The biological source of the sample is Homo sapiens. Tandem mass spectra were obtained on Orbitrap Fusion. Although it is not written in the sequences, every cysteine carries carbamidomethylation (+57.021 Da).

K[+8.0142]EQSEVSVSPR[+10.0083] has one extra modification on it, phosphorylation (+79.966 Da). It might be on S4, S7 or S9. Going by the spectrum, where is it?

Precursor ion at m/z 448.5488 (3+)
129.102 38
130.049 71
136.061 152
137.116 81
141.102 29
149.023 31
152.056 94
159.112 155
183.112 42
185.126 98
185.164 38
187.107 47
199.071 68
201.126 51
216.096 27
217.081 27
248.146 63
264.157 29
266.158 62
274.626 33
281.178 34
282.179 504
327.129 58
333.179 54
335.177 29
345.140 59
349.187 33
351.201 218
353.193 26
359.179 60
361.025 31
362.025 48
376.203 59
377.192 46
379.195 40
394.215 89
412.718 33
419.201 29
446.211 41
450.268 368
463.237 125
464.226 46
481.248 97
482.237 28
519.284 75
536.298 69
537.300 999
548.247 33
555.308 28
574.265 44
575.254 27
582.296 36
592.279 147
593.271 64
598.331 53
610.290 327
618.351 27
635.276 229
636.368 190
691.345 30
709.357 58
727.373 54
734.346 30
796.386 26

The modified residue is S9: K[+8.0142]EQSEVSVS[+79.9663]PR[+10.0083]. The observation of y4^2+ at 274.626, y4 at 548.247 and b7 at 796.386 is consistent with S9 and inconsistent with S7. Localization to S9 is in line with b4 at 481.248, b5 at 610.290 and y5 at 635.276; localization to S4 is not.

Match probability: 0.99
Interpreted peaks:
185.126 → y1 +R[+10.0083]
282.179 → y2 +P
548.247 → y4 +VS[+79.9663]
274.626 → y4^2+
635.276 → y5 +S
734.346 → y6 +V
266.158 → b2 +K[+8.0142]E
394.215 → b3 +Q
481.248 → b4 +S
610.290 → b5 +E
709.357 → b6 +V
796.386 → b7 +S
351.201 → y3-98
450.268 → y4-98
537.300 → y5-98
636.368 → y6-98
248.146 → b2-18
376.203 → b3-18
377.192 → b3-17
463.237 → b4-18
592.279 → b5-18
691.345 → b6-18
582.296 → a5
159.112 → internal-VS-28
187.107 → internal-VS
199.071 → internal-SE-18
216.096 → internal-QS
217.081 → internal-SE
327.129 → internal-EQS-18
345.140 → internal-EQS